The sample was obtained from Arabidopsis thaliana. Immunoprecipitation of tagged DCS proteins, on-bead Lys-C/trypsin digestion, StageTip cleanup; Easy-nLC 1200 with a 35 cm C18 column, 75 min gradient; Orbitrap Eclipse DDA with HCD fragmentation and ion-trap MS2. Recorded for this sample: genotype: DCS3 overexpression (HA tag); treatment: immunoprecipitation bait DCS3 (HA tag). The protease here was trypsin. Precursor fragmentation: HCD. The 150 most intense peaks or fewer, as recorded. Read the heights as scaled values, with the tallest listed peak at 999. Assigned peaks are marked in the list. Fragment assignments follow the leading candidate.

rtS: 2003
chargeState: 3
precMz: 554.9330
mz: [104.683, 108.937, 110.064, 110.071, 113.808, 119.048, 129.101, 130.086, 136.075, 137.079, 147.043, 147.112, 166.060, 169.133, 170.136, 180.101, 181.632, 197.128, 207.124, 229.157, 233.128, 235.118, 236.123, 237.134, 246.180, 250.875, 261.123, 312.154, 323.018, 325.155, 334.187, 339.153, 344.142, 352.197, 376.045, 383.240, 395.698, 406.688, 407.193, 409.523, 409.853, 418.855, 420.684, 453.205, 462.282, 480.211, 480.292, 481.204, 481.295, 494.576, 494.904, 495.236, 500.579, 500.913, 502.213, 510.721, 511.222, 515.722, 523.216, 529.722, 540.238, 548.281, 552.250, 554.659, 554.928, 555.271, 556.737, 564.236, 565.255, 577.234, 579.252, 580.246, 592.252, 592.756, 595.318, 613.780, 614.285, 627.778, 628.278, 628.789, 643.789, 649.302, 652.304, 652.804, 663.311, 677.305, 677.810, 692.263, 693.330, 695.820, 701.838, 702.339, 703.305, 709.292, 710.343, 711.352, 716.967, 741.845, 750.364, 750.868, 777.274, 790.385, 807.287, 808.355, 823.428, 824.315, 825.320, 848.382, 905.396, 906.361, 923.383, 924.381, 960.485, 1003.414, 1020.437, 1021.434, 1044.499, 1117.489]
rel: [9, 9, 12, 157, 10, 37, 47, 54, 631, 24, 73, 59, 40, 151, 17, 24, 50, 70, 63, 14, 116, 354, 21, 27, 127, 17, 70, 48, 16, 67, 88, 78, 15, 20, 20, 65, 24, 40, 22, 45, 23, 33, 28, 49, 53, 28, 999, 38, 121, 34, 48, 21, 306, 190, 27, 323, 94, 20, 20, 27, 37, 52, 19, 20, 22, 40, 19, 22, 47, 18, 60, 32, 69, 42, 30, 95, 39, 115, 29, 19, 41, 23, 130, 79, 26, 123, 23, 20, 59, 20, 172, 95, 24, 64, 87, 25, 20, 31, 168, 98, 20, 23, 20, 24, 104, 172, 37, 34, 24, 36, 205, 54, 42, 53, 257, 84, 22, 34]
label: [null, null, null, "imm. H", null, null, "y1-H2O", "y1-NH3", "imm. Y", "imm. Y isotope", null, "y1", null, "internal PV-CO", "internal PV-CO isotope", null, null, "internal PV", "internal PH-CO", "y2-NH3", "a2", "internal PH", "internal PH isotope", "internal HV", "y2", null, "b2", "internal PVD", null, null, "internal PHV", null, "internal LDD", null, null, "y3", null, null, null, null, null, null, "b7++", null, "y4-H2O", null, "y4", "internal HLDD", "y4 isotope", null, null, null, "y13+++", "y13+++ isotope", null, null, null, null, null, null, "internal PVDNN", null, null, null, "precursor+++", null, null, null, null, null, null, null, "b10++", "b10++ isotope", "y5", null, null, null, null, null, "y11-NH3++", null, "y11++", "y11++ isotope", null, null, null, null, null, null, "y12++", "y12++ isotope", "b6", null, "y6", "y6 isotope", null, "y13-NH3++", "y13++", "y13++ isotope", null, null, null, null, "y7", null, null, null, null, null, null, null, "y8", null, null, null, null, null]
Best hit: YPVDNNHLDDPHVK [99%]
Modifications: none; Calculated mass: 1661.7798 Da; Error: -1.6 ppm; Precursor neutral mass: 1661.777 Da; Stretches of unproven order: D4-N6